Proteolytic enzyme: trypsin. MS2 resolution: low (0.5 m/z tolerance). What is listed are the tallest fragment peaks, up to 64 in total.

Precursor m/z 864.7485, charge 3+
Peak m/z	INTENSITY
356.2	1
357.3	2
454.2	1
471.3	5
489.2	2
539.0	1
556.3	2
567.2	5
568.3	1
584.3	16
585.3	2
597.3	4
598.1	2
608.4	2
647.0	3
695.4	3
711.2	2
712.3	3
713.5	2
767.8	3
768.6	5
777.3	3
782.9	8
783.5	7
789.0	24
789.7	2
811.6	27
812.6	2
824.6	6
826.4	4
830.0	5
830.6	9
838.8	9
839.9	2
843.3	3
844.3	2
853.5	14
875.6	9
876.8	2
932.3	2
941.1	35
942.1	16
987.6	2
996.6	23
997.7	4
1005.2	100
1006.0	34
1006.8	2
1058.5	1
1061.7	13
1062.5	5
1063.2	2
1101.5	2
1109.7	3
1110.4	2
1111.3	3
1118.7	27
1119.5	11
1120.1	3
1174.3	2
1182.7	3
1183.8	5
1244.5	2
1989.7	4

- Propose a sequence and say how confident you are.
  DLQNIQMQSNQVTDESLESTRR [0.99]

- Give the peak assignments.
  y(17)++ at 1005.2, y(16)++ at 941.1, y(19)++ at 1118.7, y(14)++ at 811.6, y(20)+++ at 789.0, b(5) at 584.3, y(18)++ at 1061.7, y(7)-H2O at 830.6, y(15)++ at 875.6, y(20)-H2O+++ at 782.9, b(5)-NH3 at 567.2, b(4) at 471.3, y(10)++ at 597.3, b(6)-NH3 at 695.4, b(7) at 843.3, b(6) at 712.3, y(20)++ at 1182.7, y(11)++ at 647.0, y(13)++ at 767.8, y(19)-H2O++ at 1109.7, b(5) M+1 at 585.3, b(7) M+1 at 844.3, a(5) at 556.3, b(6) M+1 at 713.5, b(9) at 1058.5, b(5)-NH3 M+1 at 568.3

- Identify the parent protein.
  Synaptosomal-associated protein (A0A8W8HQ77), residues 20 to 41; the same sequence is also encoded elsewhere (other genes: 3).

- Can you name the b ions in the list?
  b4, b5, b6, b7 and b9.

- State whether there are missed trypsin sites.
  No cut occurred after R21, so the count is 1.

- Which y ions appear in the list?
  y10, y11, y13, y14, y15, y16, y17, y18, y19 and y20.